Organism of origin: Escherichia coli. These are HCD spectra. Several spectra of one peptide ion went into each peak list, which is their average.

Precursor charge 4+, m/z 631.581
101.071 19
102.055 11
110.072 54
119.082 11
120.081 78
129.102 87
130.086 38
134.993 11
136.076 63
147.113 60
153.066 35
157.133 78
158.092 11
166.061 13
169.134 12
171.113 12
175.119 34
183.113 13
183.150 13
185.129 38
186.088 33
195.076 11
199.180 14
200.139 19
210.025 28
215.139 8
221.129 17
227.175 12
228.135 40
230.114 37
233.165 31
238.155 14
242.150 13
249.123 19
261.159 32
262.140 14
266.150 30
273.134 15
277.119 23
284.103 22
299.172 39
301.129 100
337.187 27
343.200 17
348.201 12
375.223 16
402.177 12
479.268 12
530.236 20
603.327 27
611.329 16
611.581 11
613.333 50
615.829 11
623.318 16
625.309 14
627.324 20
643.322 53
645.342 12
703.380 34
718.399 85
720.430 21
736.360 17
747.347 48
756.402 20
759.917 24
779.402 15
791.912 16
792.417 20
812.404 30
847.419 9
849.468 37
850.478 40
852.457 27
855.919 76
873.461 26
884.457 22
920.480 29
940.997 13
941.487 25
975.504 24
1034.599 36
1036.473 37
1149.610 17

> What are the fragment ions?
147.113 y1; 262.140 y2; 375.223 y3; 975.504 y8; 613.333 y10++; 718.399 y12++; 479.268 y12+++; 791.912 y13++; 884.457 y15++; 940.997 y16++; 301.129 b2; 402.177 b3; 530.236 b4; 643.322 b5; 756.402 b6; 941.487 b8; 129.102 y1-H2O; 130.086 y1-NH3; 759.917 y13-CH4SO++; 852.457 y15-CH4SO++; 625.309 b5-H2O; 273.134 a2; 627.324 p-NH3++++; 299.172 int. LGQ; 343.200 int. TQL; 348.201 int. PLH; 101.071 imm. Q; 102.055 imm. E; 110.072 imm. H; 136.076 imm. Y; 792.417 y13++ isotope

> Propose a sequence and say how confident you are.
1) YHTQLLGQM[+15.9949]PLHISLREDLDK [high]

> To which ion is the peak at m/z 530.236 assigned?
At m/z 530.236 the ion is b4, which denotes the first 4 residues (YHTQ), charge 1+.

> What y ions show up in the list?
y1, y2, y3, y8, y10, y12, y13, y15 and y16.

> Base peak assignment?
Identity of m/z 301.129: b2 - the first 2 residues (YH), charge 1+.

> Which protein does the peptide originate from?
Iron-sulfur cluster carrier protein (mrp, P0AF08), residues 305 to 325.